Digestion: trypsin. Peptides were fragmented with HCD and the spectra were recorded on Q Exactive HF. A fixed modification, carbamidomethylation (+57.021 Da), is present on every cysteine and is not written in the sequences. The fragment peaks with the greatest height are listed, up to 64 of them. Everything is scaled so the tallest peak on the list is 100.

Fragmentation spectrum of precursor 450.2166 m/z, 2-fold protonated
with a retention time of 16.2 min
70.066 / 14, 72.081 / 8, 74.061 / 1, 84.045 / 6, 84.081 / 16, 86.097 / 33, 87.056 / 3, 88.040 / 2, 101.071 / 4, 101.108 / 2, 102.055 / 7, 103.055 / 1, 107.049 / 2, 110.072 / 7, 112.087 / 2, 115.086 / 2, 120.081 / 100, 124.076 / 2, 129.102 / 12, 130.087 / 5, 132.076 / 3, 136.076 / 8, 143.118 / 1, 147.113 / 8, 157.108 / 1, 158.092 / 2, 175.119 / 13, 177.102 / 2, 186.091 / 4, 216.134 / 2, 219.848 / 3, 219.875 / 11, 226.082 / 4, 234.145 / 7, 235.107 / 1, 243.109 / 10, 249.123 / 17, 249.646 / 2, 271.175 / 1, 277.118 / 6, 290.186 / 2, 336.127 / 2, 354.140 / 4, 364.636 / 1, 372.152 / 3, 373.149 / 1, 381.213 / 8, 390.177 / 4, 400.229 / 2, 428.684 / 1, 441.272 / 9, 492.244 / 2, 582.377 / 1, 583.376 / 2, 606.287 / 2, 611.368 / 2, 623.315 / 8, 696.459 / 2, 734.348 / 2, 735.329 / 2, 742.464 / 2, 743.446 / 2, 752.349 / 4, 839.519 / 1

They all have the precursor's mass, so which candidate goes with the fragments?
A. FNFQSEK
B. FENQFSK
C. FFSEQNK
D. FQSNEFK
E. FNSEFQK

B

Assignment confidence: 0.99
Marked peaks: imm E-H2O = 84.05, imm K-NH3 = 84.08, imm N = 87.06, imm Q = 101.07, imm K = 101.11, imm E = 102.06, imm F = 120.08, y1-H2O = 129.10, y1-NH3 = 130.09, y1 = 147.11, y2-H2O = 216.13, y2 = 234.15, int FS = 235.11, int NQ = 243.11, a2 = 249.12, b2 = 277.12, int ENQ-H2O = 354.14, int ENQ = 372.15, b3-H2O = 373.15, y3 = 381.21, int NQF = 390.18, y4-NH3 = 492.24, y5-NH3 = 606.29, y5 = 623.32, y6-H2O = 734.35, y6-NH3 = 735.33, y6 = 752.35